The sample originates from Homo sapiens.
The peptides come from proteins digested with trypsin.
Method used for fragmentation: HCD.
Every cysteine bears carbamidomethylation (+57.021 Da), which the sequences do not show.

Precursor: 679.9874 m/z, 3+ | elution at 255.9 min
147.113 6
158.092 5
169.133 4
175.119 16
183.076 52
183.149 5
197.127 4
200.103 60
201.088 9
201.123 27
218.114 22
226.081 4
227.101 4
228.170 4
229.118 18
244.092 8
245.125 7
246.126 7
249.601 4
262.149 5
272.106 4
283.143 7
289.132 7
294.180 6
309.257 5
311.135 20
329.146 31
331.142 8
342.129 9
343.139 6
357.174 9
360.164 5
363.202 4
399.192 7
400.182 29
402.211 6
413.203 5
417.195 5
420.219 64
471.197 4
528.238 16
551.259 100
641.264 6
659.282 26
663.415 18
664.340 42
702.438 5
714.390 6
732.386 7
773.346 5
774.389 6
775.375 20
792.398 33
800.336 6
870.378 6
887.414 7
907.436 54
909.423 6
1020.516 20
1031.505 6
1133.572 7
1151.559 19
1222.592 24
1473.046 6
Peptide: (carb)-SAQAQMRAMLDQLMGTSR (confidence 0.90)
Elemental formula: C80H140N28O28S3
Share of listed intensity explained: 62%
Backbone bonds with an ion: 11 of 17
Source protein: Putative RNA-binding protein Luc7-like 2 (LUC7L2, Q9Y383)
Protein positions: 2-19
Species: Homo sapiens
Residues whose order the peaks leave open: S1-R7
Annotated peaks: 158.092 -> y1-NH3 | 175.119 -> y1 | 200.103 -> int AQ | 201.123 -> int LD-CO | 229.118 -> int LD | 244.092 -> int DQ | 245.125 -> y2-NH3 | 262.149 -> y2 | 331.142 -> int AQM | 357.174 -> int LDQ | 363.202 -> y3 | 400.182 -> b7-NH3++ | 402.211 -> y4-H2O | 420.219 -> y4 | 551.259 -> y5 | 664.340 -> y6 | 774.389 -> y7-H2O | 775.375 -> y7-NH3 | 792.398 -> y7 | 870.378 -> b8-NH3 | 887.414 -> b8 | 907.436 -> y8 | 1020.516 -> y9 | 1151.559 -> y10 | 1222.592 -> y11